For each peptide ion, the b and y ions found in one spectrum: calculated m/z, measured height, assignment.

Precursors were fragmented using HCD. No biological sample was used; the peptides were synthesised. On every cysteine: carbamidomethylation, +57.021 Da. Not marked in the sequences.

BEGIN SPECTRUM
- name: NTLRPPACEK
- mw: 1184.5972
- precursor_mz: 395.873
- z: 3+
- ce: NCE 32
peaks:
147.1128,60 y_1
216.0979,11 b_2
218.5967,1 y_3(2+)
243.1452,1 b_4(2+)
276.1554,21 y_2
302.6416,7 y_5(2+)
351.1680,24 y_6(2+)
375.7165,1 b_7(2+)
429.2185,100 y_7(2+)
436.1860,66 y_3
485.2831,3 b_4
485.7606,79 y_8(2+)
507.2232,49 y_4
536.2844,28 y_9(2+)
604.2759,47 y_5
701.3287,54 y_6
857.4298,5 y_7
970.5139,2 y_8
END SPECTRUM

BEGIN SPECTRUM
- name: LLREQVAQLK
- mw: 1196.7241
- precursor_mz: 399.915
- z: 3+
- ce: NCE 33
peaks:
147.1128,100 y_1
227.1754,6 b_2
230.1499,6 y_4(2+)
260.1969,73 y_2
320.6925,8 b_5(2+)
383.2765,5 b_3
388.2554,13 y_3
459.2926,35 y_4
486.2853,21 y_8(2+)
512.3191,10 b_4
542.8273,44 y_9(2+)
558.3610,17 y_5
640.3777,56 b_5
686.4196,15 y_6
739.4461,5 b_6
810.4832,5 b_7
938.5418,12 b_8
END SPECTRUM

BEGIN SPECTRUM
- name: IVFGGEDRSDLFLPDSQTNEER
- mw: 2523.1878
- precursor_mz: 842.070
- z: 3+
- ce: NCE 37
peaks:
175.1190,34 y_1
213.1598,31 b_2
304.1616,24 y_2
538.2361,19 y_9(2+)
547.2471,15 y_4
648.2947,14 y_5
776.3533,6 y_6
863.3854,77 y_7
978.4123,42 y_8
1075.4651,100 y_9
1076.5007,93 b_10
1082.9907,9 y_19(2+)
1156.5249,15 y_20(2+)
1188.5491,12 y_10
1189.5848,28 b_11
1336.6532,31 b_12
1448.7015,8 y_12
END SPECTRUM

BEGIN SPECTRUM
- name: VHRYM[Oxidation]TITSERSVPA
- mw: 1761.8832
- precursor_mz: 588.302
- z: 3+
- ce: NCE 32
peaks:
187.1077,100 y_2
237.1346,12 b_2
265.1583,1 y_5(2+)
278.6532,2 b_4(2+)
286.1761,1 y_3
352.1709,14 b_5(2+)
393.2357,4 b_3
402.6947,29 b_6(2+)
423.7194,2 y_8(2+)
459.2367,10 b_7(2+)
509.7606,3 b_8(2+)
529.3093,4 y_5
553.2766,1 b_9(2+)
556.2991,2 b_4
658.3519,6 y_6
695.8484,5 b_11(2+)
703.3344,4 b_5
739.3644,34 b_12(2+)
745.3839,31 y_7
763.8852,20 y_13(2+)
788.8987,50 b_13(2+)
804.3821,8 b_6
832.4147,16 y_14(2+)
846.4316,83 y_8
917.4662,4 b_7
959.5156,8 y_9
1060.5634,4 y_10
END SPECTRUM

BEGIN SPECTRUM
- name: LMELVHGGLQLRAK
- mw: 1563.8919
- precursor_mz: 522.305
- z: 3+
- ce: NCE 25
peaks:
147.1128,1 y_1
218.1499,1 y_2
245.1318,12 b_2
308.2005,1 y_5(2+)
362.1965,1 b_6(2+)
374.1744,4 b_3
374.2510,1 y_3
393.2532,1 y_7(2+)
419.2180,1 b_8(2+)
421.7640,2 y_8(2+)
487.2585,1 b_4
487.3351,1 y_4
490.2934,13 y_9(2+)
539.8276,10 y_10(2+)
586.3269,1 b_5
596.3697,14 y_11(2+)
615.3937,1 y_5
660.8909,100 y_12(2+)
674.3819,1 b_12(2+)
709.9005,1 b_13(2+)
723.3858,1 b_6
726.4112,42 y_13(2+)
728.4777,1 y_6
785.4992,1 y_7
837.4287,1 b_8
842.5207,3 y_8
950.5128,1 b_9
979.5796,1 y_9
END SPECTRUM

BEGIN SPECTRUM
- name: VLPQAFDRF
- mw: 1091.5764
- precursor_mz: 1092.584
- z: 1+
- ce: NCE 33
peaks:
213.1598,3 b_2
322.1874,100 y_2
437.2143,7 y_3
438.2711,4 b_4
509.3082,7 b_5
584.2827,5 y_4
655.3198,10 y_5
656.3766,6 b_6
880.4312,26 y_7
927.5047,24 b_8
END SPECTRUM

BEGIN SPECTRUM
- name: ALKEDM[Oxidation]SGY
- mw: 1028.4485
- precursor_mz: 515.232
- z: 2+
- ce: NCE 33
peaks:
182.0812,100 y_1
185.1284,18 b_2
239.1026,43 y_2
313.2234,3 b_3
326.1347,7 y_3
352.6678,5 b_6(2+)
396.1838,2 b_7(2+)
442.2660,8 b_4
473.1701,3 y_4
557.2930,13 b_5
704.3284,11 b_6
791.3604,7 b_7
845.3345,44 y_7
848.3818,14 b_8
958.4186,7 y_8
END SPECTRUM

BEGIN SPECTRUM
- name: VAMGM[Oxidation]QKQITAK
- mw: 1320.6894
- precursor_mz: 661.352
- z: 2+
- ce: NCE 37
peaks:
147.1128,100 y_1
171.1128,97 b_2
218.1499,85 y_2
319.1976,81 y_3
359.1747,4 b_4
432.2816,35 y_4
482.2682,9 y_8(2+)
506.2101,9 b_5
510.7790,28 y_9(2+)
560.3402,38 y_5
576.2992,38 y_10(2+)
611.8177,28 y_11(2+)
688.4352,47 y_6
762.3637,4 b_7
816.4938,31 y_7
890.4222,21 b_8
1003.5063,5 b_9
1020.5507,22 y_9
1151.5912,14 y_10
END SPECTRUM

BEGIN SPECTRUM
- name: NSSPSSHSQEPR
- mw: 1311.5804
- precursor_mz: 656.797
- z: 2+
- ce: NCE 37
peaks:
175.1190,20 y_1
202.0822,41 b_2
272.1717,97 y_2
377.1855,14 y_6(2+)
401.2143,4 y_3
420.7016,9 y_7(2+)
464.2176,9 y_8(2+)
512.7440,45 y_9(2+)
529.2729,7 y_4
556.2599,18 y_10(2+)
616.3049,49 y_5
753.3638,31 y_6
840.3959,30 y_7
927.4279,32 y_8
1024.4806,100 y_9
1041.4232,3 b_10
1111.5127,16 y_10
1198.5447,3 y_11
END SPECTRUM

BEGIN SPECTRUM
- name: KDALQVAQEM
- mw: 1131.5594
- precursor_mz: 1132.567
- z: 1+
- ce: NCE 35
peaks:
150.0583,11 y_1
244.1292,49 b_2
279.1009,8 y_2
315.1663,43 b_3
407.1595,9 y_3
428.2504,26 b_4
478.1966,5 y_4
556.3090,69 b_5
577.2650,4 y_5
655.3774,100 b_6
705.3236,6 y_6
726.4145,61 b_7
854.4730,31 b_8
983.5156,21 b_9
END SPECTRUM

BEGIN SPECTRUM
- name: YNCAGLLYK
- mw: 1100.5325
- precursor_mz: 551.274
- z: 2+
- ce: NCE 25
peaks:
147.1128,12 y_1
278.1135,46 b_2
310.1761,20 y_2
412.7204,11 y_7(2+)
423.2602,12 y_3
438.1442,15 b_3
469.7419,14 y_8(2+)
509.1813,3 b_4
536.3442,3 y_4
593.3657,40 y_5
664.4028,43 y_6
679.2868,1 b_6
792.3709,3 b_7
824.4335,100 y_7
938.4764,34 y_8
955.4342,2 b_8
END SPECTRUM